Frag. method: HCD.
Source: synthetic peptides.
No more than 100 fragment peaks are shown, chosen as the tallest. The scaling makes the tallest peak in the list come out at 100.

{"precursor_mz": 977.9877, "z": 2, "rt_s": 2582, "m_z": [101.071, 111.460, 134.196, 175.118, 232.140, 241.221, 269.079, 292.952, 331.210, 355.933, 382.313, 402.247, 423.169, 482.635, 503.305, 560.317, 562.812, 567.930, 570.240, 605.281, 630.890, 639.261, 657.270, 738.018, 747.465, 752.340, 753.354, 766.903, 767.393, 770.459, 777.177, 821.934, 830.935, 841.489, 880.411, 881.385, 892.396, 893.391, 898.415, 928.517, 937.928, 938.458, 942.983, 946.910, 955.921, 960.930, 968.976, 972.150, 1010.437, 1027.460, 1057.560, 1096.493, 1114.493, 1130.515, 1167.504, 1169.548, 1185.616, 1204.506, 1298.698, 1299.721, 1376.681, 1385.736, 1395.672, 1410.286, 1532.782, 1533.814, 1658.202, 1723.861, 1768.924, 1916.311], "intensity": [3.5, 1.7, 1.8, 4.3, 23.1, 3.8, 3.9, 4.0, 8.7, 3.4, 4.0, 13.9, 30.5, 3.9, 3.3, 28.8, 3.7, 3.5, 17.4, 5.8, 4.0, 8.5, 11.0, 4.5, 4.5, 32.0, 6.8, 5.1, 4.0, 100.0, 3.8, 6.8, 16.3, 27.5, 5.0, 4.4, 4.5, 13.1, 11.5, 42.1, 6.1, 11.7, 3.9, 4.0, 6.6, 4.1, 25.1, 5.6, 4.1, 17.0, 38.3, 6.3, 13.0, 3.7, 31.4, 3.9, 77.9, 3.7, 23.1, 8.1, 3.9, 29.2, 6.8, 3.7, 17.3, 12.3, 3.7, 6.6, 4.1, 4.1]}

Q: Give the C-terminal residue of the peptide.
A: R = arginine.

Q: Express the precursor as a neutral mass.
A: Take the m/z, subtract 1.00728, multiply what remains by 2, and you get 1953.961 Da.

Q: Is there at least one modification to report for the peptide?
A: Modifications to report: none.

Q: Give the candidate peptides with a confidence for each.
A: MYQFSIQESAPIGTAVGR [almost certain]

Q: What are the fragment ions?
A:
| m/z | ion |
|---|---|
| 101.07 | imm(Q) |
| 175.12 | y1 |
| 232.14 | y2 |
| 331.21 | y3 |
| 402.25 | y4 |
| 423.17 | b3 |
| 560.32 | y6 |
| 570.24 | b4 |
| 639.26 | b5-18 |
| 657.27 | b5 |
| 752.34 | b6-18 |
| 766.90 | y15^2 |
| 770.46 | y8 |
| 821.93 | y16-18^2 |
| 830.94 | y16^2 |
| 841.49 | y9 |
| 880.41 | b7-18 |
| 881.39 | b7-17 |
| 898.42 | b7 |
| 928.52 | y10 |
| 968.98 | parent-18^2 |
| 1010.44 | b8-17 |
| 1027.46 | b8 |
| 1057.56 | y11 |
| 1096.49 | b9-18 |
| 1114.49 | b9 |
| 1167.50 | b10-18 |
| 1185.62 | y12 |
| 1298.70 | y13 |
| 1385.74 | y14 |
| 1395.67 | b12 |
| 1532.78 | y15 |
| 1723.86 | b16 |

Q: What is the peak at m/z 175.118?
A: The ion y1 gives the peak at m/z 175.118; it corresponds to the last residue (R), charge 1+.